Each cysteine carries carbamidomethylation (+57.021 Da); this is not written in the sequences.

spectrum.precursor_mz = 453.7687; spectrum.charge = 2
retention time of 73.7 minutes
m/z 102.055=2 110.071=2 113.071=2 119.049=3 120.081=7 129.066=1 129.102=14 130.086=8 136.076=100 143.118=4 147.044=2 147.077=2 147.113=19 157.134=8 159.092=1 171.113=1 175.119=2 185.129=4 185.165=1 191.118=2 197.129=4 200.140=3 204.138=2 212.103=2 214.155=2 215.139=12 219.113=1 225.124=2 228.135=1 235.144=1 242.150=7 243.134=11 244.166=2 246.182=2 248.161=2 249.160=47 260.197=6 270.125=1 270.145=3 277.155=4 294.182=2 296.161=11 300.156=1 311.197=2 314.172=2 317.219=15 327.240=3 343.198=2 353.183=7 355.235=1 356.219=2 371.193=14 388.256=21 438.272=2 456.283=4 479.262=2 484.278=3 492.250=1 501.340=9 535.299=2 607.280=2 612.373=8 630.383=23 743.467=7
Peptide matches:
#1 YIEIAGIK 99%
PTMs: none | Precursor mass error: +0.7 ppm | Bonds covered: 7 of 7 | Species: Fusobacterium nucleatum | Observed mass: 905.523 Da
Identified fragments: [(136.076, "immonium Y"), (249.160, "a_2"), (630.383, "y_6"), (388.256, "y_4"), (147.113, "y_1"), (317.219, "y_3"), (129.102, "y_1-H2O"), (371.193, "EIAG internal"), (215.139, "IE-CO internal"), (243.134, "IE internal"), (296.161, "EIA-H2O internal"), (501.340, "y_5"), (130.086, "y_1-NH3"), (157.134, "IA-CO internal"), (612.373, "y_6-H2O"), (242.150, "IAG internal"), (743.467, "y_7"), (260.197, "y_2"), (143.118, "GI-CO internal"), (277.155, "b_2"), (185.129, "IA internal"), (314.172, "EIA internal"), (102.055, "immonium E"), (225.124, "IE-H2O internal"), (356.219, "IEI internal"), (171.113, "GI internal"), (129.066, "AG internal"), (355.235, "IAGI internal")]

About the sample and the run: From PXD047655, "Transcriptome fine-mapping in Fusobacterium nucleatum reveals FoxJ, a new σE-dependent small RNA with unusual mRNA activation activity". Biological source: Fusobacterium nucleatum subsp. nucleatum ATCC 23726. Sample details: strain: ATCC 23726; material: cells; genome: NZ_CP028109.1. The digesting enzyme was trypsin. The peptide ions were fragmented by HCD; the mass spectrometer was Orbitrap Fusion.